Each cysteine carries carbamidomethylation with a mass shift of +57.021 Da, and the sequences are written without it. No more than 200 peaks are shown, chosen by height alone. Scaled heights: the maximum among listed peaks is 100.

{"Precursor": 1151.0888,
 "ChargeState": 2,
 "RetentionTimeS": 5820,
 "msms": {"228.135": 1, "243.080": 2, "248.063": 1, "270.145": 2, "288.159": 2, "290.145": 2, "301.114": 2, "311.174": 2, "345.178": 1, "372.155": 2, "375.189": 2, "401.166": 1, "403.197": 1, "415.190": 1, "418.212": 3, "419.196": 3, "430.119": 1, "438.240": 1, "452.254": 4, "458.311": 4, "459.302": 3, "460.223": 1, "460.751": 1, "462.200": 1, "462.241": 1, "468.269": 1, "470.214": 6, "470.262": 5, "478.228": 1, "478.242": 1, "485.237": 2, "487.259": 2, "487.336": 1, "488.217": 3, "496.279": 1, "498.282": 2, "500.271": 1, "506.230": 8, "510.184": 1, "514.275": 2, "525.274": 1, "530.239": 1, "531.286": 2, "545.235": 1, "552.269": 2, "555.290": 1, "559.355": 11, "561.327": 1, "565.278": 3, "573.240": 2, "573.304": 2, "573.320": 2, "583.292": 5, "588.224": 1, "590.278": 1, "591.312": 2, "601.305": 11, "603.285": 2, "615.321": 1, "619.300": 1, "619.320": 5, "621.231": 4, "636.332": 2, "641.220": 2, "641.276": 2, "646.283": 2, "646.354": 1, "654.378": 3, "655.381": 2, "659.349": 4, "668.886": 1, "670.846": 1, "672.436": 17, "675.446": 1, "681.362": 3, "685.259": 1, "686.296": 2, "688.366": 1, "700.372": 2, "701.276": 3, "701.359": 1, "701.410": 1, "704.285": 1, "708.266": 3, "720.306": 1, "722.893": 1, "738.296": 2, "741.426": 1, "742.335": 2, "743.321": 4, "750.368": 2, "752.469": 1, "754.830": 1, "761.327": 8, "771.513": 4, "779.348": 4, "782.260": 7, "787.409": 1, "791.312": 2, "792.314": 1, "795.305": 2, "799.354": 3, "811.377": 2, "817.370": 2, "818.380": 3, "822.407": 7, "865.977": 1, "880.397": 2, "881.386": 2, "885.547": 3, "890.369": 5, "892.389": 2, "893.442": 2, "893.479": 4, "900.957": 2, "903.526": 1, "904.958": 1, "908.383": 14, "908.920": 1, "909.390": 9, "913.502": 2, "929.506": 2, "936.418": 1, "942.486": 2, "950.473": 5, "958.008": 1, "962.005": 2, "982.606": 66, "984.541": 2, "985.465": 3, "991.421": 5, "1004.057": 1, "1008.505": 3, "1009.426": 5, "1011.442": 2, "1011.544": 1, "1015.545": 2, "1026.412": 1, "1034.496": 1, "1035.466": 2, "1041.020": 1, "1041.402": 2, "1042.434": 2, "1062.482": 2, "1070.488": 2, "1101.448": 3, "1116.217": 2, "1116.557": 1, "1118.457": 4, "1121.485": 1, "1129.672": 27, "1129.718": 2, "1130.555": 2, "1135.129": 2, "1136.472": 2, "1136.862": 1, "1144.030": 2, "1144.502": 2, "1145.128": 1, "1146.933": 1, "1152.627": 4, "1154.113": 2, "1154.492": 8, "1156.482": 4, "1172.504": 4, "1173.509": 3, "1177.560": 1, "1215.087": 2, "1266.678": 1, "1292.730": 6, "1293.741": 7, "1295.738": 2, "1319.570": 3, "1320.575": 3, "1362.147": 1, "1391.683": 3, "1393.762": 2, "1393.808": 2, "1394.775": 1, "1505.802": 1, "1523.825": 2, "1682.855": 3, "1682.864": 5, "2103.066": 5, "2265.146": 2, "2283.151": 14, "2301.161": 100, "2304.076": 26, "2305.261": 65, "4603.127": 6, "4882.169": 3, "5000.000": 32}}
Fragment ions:
int. PNV 311.174
b4 419.196
y4 458.311
b5-H2O 488.217
b5 506.230
y5 559.355
b6-H2O 601.305
b6 619.320
y6 672.436
b7-H2O 761.327
y7 771.513
b7 779.348
y8 885.547
b8-H2O 890.369
b8 908.383
b8 13C 909.390
y9 982.606
b9-H2O 991.421
b9 1009.426
y10 1129.672
a10 1144.502
b10-H2O 1154.492
b10 1172.504
b10 13C 1173.509
y11 1292.730
y11 13C 1293.741
b11 1319.570
b11 13C 1320.575
y12 1393.762
y12 13C 1394.775
y13-NH3 1505.802
y14 1682.855
parent 2301.161
Candidate: SLAM(ox)SLCETYFPNVLTGLIR
Estimated probability: 0.99
Lower-ranked matches: n/a
Error: +3.7 ppm
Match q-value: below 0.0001
Precursor neutral mass: 2300.163 Da
Order taken from the database: S1-M4, G17-R20

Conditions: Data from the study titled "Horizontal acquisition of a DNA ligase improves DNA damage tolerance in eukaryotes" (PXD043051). The sample analysed here came from Adineta vaga. Experimental condition: material: whole animal soluble protein extract. Peptides were generated by digestion with trypsin. MS used: timsTOF Pro.